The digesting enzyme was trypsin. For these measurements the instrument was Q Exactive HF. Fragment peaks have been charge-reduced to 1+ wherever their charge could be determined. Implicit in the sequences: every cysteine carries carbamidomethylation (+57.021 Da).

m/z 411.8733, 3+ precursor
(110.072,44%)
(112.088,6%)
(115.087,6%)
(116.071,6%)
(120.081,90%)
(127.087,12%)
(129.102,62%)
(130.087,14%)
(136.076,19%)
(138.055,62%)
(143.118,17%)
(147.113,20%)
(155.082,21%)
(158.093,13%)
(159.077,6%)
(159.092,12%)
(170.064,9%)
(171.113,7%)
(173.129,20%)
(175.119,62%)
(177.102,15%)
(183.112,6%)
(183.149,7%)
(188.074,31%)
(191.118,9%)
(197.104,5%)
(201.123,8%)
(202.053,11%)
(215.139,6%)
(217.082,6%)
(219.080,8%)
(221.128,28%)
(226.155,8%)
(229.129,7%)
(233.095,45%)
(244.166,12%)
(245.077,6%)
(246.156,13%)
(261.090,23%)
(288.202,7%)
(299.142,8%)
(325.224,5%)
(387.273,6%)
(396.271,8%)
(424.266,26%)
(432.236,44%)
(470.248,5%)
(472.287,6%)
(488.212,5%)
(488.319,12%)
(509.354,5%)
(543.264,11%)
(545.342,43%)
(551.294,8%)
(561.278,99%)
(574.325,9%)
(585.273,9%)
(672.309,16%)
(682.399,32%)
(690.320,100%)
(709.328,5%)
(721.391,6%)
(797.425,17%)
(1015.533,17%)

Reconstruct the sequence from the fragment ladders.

Converting the precursor at m/z 411.8733 (3+) to neutral mass gives 1232.598 Da.

Start at 19.018 (water plus a proton) and follow the y series from the C-terminus:
y1 175.119: +156.101 = R
y2 288.202: +113.083 = L/I
y3 387.273: +99.071 = V
y4 488.319: +101.046 = T
y5 545.342: +57.023 = G
y6 682.399: +137.057 = H
y7 797.425: +115.026 = D
y9 1015.533: +218.108 = a gap consistent with A + F
Delta mass, final y ion to intact peptide (MH+): 218.07 = a gap consistent with A + M(+15.99), or M + S

These steps get as far as [gap 218.07][gap 218.108]DHGTVLR, leaving the gaps open. L = Leu or Ile.

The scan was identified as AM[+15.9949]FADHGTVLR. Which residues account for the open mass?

218.07 = AM[+15.9949] (calculated 218.073)
218.108 = FA (calculated 218.106)
The peptide's calculated mass is 1232.597 Da.

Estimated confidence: confident, 99%
Matched peaks: {"120.08": "imm(F)", "175.12": "y1", "110.07": "imm(H)", "545.34": "y5", "682.40": "y6", "155.08": "b2-CH4SO", "797.43": "y7", "1015.53": "y9", "158.09": "y1-NH3", "488.32": "y4", "219.08": "b2", "288.20": "y2", "387.27": "y3", "112.09": "imm(R-NH3)", "488.21": "b5-CH4SO"}